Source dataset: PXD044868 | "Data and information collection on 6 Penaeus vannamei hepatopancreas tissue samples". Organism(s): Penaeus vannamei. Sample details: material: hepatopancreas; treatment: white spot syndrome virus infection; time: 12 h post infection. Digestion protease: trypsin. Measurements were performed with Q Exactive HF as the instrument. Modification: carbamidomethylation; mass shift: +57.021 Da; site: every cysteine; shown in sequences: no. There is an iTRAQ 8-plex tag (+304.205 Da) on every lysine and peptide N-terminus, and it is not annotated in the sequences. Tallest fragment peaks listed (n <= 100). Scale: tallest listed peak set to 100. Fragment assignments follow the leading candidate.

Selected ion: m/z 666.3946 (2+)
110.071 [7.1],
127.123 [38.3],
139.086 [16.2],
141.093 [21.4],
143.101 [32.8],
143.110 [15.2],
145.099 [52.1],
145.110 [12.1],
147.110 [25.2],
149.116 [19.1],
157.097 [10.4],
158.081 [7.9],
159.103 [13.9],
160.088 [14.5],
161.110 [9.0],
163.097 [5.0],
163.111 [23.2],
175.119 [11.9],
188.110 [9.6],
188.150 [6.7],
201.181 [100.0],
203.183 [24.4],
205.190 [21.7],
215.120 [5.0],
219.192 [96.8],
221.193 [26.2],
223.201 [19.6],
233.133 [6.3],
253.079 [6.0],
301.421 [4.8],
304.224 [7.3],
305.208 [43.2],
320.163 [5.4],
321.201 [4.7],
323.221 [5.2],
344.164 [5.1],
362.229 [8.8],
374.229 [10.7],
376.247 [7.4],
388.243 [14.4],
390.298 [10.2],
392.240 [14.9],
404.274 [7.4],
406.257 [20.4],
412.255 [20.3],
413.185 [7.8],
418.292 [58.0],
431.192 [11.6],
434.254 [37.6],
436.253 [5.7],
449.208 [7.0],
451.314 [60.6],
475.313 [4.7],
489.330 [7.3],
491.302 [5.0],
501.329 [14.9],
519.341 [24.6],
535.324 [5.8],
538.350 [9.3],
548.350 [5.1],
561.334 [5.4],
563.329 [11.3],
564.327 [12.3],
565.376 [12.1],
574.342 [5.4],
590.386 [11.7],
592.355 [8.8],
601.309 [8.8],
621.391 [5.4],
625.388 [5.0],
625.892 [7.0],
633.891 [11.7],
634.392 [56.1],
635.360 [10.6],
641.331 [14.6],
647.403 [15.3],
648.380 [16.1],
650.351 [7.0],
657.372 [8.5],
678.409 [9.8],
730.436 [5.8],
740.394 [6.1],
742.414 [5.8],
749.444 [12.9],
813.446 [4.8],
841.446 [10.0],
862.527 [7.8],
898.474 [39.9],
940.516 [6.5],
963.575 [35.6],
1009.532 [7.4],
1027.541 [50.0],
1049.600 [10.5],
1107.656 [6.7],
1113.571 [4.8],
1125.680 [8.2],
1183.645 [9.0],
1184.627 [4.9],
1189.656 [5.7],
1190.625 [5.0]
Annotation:
y1	451.314
parent-CH4SO 2+	634.392
b2	519.341
b1	406.257
b4	647.403
b2-H2O	501.329
y5-CH4SO	749.444
b3	590.386
y4-CH4SO	678.409
y2	538.350
y6-CH4SO	862.527
b5-CH4SO	730.436
y4	742.414
y3-CH4SO	621.391
y5	813.446
Hits:
- TLAGM(ox)SK (confidence 90%)
Elemental formula: C43[13C]14H102N14[15N]2O17S; Monoisotopic mass: 1330.7740 Da; Share of listed intensity explained: 17%; From protein: Protein disulfide-isomerase (PDI, C0JBY4); Residues: 464-470; Organism: Penaeus vannamei; Neutral mass: 1330.775 Da; Order not shown by the fragments: none